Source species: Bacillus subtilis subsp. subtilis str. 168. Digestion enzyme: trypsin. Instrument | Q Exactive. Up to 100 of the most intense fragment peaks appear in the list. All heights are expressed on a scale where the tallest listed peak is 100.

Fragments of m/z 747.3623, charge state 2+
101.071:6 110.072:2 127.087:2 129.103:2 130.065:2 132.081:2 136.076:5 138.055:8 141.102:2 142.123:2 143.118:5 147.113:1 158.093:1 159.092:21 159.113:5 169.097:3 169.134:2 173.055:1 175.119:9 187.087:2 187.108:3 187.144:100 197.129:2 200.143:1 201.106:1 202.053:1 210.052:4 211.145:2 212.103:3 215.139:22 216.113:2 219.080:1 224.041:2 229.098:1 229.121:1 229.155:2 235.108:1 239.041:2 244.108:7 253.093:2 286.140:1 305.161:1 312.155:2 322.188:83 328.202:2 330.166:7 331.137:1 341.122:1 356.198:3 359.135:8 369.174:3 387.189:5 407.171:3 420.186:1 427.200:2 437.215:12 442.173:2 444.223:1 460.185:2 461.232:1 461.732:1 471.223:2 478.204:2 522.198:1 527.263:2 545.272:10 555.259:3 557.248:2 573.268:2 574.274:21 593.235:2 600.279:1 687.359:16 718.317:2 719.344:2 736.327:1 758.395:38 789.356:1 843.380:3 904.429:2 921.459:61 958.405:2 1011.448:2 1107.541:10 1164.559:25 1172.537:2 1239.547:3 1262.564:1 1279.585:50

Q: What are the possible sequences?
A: TLDGWYALHDFR (prob. 99%)

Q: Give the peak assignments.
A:
| m/z | ion |
|---|---|
| 175.119 | y1 |
| 322.188 | y2 |
| 437.215 | y3 |
| 574.274 | y4 |
| 687.359 | y5 |
| 758.395 | y6 |
| 921.459 | y7 |
| 461.232 | y7++ |
| 1107.541 | y8 |
| 1164.559 | y9 |
| 1279.585 | y10 |
| 215.139 | b2 |
| 330.166 | b3 |
| 387.189 | b4 |
| 573.268 | b5 |
| 736.327 | b6 |
| 1172.537 | b10 |
| 158.093 | y1-NH3 |
| 305.161 | y2-NH3 |
| 420.186 | y3-NH3 |
| 557.248 | y4-NH3 |
| 904.429 | y7-NH3 |
| 545.272 | y8-H2O++ |
| 1262.564 | y10-NH3 |
| 197.129 | b2-H2O |
| 312.155 | b3-H2O |
| 369.174 | b4-H2O |
| 555.259 | b5-H2O |
| 718.317 | b6-H2O |
| 789.356 | b7-H2O |
| 187.144 | a2 |
| 173.055 | int DG |
| 216.113 | int GW-CO |
| 229.121 | int LD |
| 235.108 | int YA |
| 244.108 | int GW |
| 253.093 | int HD |
| 286.140 | int LDG |
| 359.135 | int DGW |
| 407.171 | int GWY |
| 522.198 | int DGWY |
| 110.072 | immonium H |
| 136.076 | immonium Y |
| 159.092 | immonium W |
| 461.732 | y7++ isotope |

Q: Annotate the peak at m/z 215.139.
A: The peak at m/z 215.139 comes from b2, that is, the first 2 residues (TL), charge 1+.

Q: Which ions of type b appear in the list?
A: b2, b3, b4, b5, b6 and b10.

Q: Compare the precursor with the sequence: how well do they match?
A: We calculate m/z 747.3622, so the error is +0.1 ppm.